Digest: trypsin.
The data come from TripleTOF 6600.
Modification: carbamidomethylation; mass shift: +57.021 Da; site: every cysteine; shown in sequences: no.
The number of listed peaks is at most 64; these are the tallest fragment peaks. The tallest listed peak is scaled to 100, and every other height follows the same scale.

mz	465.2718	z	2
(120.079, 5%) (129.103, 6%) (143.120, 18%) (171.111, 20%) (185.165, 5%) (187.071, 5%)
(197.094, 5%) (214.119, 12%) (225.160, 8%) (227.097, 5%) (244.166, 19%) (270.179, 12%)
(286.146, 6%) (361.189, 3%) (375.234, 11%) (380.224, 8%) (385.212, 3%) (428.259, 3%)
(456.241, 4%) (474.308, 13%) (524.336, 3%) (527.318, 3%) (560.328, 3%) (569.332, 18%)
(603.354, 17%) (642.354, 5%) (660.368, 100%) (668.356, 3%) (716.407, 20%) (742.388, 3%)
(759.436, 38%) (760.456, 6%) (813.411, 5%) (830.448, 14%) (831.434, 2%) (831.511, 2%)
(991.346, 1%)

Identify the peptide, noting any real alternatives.
GLVGEVISR
Chance of being right: 90%

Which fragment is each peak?
y_6	660.368
y_7	759.436
b_2	171.111
a_2	143.120
y_5	603.354
y_4	474.308
b_3	270.179
y_3	375.234
y_7^2	380.224
int. GE	187.071
y_6-18	642.354
b_5	456.241

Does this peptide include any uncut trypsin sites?
None present.

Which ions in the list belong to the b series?
b2, b3 and b5.

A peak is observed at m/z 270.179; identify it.
Peak m/z 270.179 -> b_3: the first 3 residues (GLV), charge 1+.